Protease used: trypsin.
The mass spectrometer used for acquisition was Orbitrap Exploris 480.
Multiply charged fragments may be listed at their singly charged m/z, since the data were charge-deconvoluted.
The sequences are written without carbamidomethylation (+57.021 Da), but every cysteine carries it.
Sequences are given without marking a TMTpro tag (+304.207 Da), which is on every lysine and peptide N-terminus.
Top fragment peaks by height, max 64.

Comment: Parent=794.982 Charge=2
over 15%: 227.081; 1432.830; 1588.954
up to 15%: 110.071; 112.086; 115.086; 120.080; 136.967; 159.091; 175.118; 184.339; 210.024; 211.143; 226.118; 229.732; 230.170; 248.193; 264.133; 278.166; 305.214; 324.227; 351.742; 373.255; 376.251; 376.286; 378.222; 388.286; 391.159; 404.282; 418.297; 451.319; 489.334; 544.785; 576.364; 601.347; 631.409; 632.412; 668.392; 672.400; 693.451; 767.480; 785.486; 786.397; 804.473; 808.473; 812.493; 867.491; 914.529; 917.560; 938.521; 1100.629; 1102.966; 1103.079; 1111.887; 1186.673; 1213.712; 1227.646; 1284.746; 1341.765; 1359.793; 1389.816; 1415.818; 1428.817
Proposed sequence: AISVELPTTVVR
Estimated confidence: 99%
Formula: C65[13C]7H126N16[15N]2O21
Cleavages seen: 8 of 11
Precursor neutral mass: 1587.949 Da
Specificity: one end was not made by the enzyme
Matched peaks:
* 175.118 = y1 +R
* 373.255 = y3 +VV
* 672.400 = y6 +PTT
* 785.486 = y7 +L
* 914.529 = y8 +E
* 1100.629 = y10 +SV
* 1213.712 = y11 +I
* 376.251 = b1 +A
* 489.334 = b2 +I
* 576.364 = b3 +S
* 804.473 = b5 +VE
* 917.560 = b6 +L
* 767.480 = y7-H2O
* 1588.954 = p
* 112.086 = imm(R-NH3)
* 305.214 = cleaved tag